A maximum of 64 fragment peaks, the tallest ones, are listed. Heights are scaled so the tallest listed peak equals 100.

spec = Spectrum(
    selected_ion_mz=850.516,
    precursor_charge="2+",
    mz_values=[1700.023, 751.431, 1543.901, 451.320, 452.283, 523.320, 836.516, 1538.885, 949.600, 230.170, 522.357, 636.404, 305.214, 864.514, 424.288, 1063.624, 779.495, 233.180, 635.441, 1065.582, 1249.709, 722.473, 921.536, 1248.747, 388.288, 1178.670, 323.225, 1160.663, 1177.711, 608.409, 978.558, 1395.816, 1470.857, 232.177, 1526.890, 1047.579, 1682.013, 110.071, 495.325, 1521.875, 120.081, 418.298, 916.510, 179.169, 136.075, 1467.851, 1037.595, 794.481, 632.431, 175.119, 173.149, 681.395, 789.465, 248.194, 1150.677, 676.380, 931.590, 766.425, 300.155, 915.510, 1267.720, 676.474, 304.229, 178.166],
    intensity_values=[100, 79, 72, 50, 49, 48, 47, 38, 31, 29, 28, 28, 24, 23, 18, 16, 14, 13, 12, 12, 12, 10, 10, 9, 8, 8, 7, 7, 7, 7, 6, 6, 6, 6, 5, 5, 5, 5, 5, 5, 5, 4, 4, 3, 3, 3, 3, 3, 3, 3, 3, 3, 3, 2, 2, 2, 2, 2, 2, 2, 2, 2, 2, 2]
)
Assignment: (+304.21)-FAIDIGGSLAK(+304.21), 99%
PTMs: a TMTpro tag on the N-terminus and a TMTpro tag on K11
Formula: C66[13C]14H132N14[15N]4O21
Calculated monoisotopic mass: 1699.0166 Da
Explained intensity: 71%
Bonds covered: 10 of 10
Observed mass: 1699.017 Da
Fragment assignments:
y1+: 451.320
y2+: 522.357
y3+: 635.441
y4+: 722.473
y5+: 779.495
y6+: 836.516
y7+: 949.600
y9+: 1177.711
y10+: 1248.747
b1+: 452.283
b2+: 523.320
b3+: 636.404
b4+: 751.431
b5+: 864.514
b6+: 921.536
b7+: 978.558
b8+: 1065.582
b9+: 1178.670
b10+: 1249.709
y7-H2O+: 931.590
b8-H2O+: 1047.579
b9-H2O+: 1160.663
a1+: 424.288
a2+: 495.325
a3+: 608.409
a8+: 1037.595
a9+: 1150.677
prec+: 1700.023
AID internal: 300.155
imm F: 120.081
tag ion: 305.214

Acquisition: The sample material stems from Python bivittatus. The sample: material: heart ventricle tissue; mixed: pooled feeding timepoints (TMT multiplex). Enzyme used for proteolysis: trypsin. The data come from Q Exactive HF-X. Fragment m/z values are singly charged equivalents where a charge could be assigned, and as recorded otherwise.